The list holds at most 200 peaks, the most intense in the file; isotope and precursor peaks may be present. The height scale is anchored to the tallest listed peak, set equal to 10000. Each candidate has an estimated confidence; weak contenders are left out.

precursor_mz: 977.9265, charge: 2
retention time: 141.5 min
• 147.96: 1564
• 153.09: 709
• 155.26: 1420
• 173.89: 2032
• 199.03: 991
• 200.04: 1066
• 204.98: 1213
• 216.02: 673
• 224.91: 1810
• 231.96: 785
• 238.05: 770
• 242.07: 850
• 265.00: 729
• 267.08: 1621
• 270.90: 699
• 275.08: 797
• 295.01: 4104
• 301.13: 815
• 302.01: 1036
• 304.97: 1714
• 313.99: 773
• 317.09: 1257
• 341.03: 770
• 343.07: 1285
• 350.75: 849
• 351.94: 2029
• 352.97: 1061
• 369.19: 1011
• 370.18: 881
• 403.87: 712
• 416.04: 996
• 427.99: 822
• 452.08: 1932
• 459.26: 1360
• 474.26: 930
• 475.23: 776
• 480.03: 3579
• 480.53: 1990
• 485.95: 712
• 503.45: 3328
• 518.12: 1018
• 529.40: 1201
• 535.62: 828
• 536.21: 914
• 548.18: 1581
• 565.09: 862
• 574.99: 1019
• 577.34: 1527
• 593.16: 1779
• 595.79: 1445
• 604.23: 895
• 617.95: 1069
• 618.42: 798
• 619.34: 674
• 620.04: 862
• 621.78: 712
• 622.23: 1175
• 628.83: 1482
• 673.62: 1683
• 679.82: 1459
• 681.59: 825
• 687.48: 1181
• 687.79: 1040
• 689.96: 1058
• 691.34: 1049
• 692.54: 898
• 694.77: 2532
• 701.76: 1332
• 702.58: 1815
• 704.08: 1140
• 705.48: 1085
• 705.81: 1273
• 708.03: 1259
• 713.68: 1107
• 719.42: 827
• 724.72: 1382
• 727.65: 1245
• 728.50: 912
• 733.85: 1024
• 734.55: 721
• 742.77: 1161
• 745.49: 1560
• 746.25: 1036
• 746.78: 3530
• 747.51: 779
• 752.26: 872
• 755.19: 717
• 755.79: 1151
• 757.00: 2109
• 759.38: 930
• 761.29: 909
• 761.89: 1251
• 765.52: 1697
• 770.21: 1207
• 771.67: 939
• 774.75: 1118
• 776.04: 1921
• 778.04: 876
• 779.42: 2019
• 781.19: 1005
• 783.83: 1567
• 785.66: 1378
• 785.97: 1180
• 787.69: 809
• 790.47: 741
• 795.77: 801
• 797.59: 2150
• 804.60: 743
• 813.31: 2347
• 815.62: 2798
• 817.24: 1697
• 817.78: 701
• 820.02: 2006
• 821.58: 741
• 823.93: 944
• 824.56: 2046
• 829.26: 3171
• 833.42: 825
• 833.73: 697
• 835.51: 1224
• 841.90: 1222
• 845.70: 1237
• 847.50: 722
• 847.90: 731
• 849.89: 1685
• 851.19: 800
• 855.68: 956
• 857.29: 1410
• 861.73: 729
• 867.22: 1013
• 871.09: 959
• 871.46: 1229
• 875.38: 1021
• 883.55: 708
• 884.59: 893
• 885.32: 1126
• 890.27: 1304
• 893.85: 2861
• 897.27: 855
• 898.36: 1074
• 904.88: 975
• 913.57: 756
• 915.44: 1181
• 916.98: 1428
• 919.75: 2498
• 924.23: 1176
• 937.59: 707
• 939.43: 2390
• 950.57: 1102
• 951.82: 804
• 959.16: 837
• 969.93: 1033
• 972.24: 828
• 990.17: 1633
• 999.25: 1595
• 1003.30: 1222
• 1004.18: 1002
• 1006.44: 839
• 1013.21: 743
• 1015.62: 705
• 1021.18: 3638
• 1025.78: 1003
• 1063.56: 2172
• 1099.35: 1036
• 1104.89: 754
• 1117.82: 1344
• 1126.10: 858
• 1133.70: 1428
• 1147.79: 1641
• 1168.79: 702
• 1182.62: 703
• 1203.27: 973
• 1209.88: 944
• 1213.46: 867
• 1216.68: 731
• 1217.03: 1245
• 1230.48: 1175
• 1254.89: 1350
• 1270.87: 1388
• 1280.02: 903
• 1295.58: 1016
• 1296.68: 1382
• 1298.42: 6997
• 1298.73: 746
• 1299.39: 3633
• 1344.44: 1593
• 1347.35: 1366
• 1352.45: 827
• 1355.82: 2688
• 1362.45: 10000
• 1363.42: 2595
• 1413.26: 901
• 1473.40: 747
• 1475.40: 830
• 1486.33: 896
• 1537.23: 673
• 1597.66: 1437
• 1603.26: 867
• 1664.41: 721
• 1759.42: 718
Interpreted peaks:
ion	m/z
y8	1003.30
y11	1362.45
y12	1475.40
b2	295.01
b3	351.94
b4	480.03
b5	593.16
a2	267.08
a5	565.09
a4 or y3-NH3	452.08
y11 isotope	1363.42
Ranked matches:
* M[Oxidation]FGQIPDFTNGFDFM[Oxidation]R: very likely, 90%
Mods: oxidation on M1 and oxidation on M15; Formula: C88H123N21O26S2; Error: -0.3 ppm; Explained intensity: 11%; Bonds covered: 5 of 15; From protein: Hypothetical membrane associated protein (H16_A0141, Q0KFC8); Residues: 1-16; Stretches of unproven order: M1-F2, P6-F8, T9-R16

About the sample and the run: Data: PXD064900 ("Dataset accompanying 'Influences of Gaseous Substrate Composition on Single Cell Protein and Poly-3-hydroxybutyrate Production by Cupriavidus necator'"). Sample source (organism): Cupriavidus necator H16. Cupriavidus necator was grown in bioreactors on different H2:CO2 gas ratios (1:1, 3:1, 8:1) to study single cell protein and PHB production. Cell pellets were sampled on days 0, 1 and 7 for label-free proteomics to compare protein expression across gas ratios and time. Recorded for this sample: strain: H16 (ATCC 17699); material: cell pellet; medium: defined minimal medium DSM 55 modified. Proteins were digested with trypsin. Measured on Orbitrap Fusion Lumos. Fragment masses are of low resolution, good to about 0.5 m/z.